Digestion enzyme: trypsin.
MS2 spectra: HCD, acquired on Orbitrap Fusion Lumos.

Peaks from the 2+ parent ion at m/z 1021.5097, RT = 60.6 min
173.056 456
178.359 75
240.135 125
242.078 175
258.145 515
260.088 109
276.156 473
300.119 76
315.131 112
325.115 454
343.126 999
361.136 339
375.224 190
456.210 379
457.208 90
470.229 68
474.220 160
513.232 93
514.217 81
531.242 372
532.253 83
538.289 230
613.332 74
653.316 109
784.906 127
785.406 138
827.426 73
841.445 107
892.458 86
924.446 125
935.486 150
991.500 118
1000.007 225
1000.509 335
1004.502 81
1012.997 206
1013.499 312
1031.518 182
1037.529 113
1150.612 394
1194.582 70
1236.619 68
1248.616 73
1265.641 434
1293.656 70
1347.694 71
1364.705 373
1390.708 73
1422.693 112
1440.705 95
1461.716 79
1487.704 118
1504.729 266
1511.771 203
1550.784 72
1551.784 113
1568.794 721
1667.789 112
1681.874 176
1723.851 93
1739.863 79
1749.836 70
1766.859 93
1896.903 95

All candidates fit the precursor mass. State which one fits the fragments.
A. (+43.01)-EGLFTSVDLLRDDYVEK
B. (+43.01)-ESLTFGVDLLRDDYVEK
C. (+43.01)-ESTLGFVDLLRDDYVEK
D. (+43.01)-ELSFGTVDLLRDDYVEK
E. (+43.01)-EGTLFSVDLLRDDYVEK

C ((+43.01)-ESTLGFVDLLRDDYVEK). b and y ions matched to peaks: 14 for A, 18 for B, 23 for C, 14 for D and 14 for E.

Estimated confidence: 90%
Explained peaks: y(2) 276.16, y(3) 375.22, y(4) 538.29, y(5) 653.32, y(7) 924.45, y(8) 1037.53, y(9) 1150.61, y(10) 1265.64, y(11) 1364.71, y(12) 1511.77, y(13) 1568.79, y(13)++ 784.91, y(14) 1681.87, y(14)++ 841.45, y(16)++ 935.49, b(1) 173.06, b(2) 260.09, b(3) 361.14, b(4) 474.22, b(5) 531.24, b(13) 1504.73, b(14) 1667.79, b(15) 1766.86, y(2)-H2O 258.15, y(10)-NH3 1248.62, y(13)-H2O 1550.78, y(13)-NH3 1551.78, b(2)-H2O 242.08, b(3)-H2O 343.13, b(4)-H2O 456.21, b(5)-H2O 513.23, b(13)-NH3 1487.70, b(15)-NH3 1749.84, precursor-NH3++ 1013.00, y(13)++ 13C 785.41, precursor-NH3++ 13C 1013.50